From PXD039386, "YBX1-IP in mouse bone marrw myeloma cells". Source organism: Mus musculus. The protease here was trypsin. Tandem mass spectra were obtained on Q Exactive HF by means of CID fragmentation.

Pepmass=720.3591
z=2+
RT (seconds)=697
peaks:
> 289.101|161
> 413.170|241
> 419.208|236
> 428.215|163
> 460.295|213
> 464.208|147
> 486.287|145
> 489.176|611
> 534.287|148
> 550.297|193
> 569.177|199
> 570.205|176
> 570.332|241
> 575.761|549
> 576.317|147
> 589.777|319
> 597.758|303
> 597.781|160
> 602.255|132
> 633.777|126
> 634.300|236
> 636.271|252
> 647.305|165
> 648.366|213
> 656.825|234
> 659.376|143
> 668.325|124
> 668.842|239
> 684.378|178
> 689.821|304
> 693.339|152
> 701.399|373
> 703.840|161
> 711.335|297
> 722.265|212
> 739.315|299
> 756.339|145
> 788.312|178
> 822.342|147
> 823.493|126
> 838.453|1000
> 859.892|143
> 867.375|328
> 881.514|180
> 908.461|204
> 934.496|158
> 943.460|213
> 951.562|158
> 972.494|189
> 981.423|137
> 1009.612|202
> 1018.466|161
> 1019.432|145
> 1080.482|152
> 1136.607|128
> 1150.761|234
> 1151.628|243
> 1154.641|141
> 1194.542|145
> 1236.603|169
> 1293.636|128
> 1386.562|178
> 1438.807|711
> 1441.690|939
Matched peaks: 701.399 (y6), 838.453 (y7 +H), 1151.628 (y10 +AEL), 576.317 (y10++), 289.101 (b2 +[Carbamidomethyl]-AC[Carbamidomethyl]), 489.176 (b4 +AE), 602.255 (b5 +L), 739.315 (b6 +H), 867.375 (b7 +Q), 981.423 (b8 +N), 1080.482 (b9 +V), 1194.542 (b10 +N), 597.781 (b10++), 647.305 (b11++ +V), 684.378 (y6-NH3), 934.496 (y8-NH3), 1293.636 (y11-H2O)
Candidate: [Carbamidomethyl]-AC[Carbamidomethyl]AELHQNVNVK
Certainty: 0.85
Modifications: carbamidomethylation on the N-terminus and carbamidomethylation on C2
Monoisotopic mass: 1438.6987 Da
Precursor mass error: +3.4 ppm
Intensity explained: 30%
Protein: Vacuolar protein sorting-associated protein 35 (Vps35, Q9EQH3)
Position in protein: 285-296
Order not fixed by the main ion series: A1-C2, A3-E4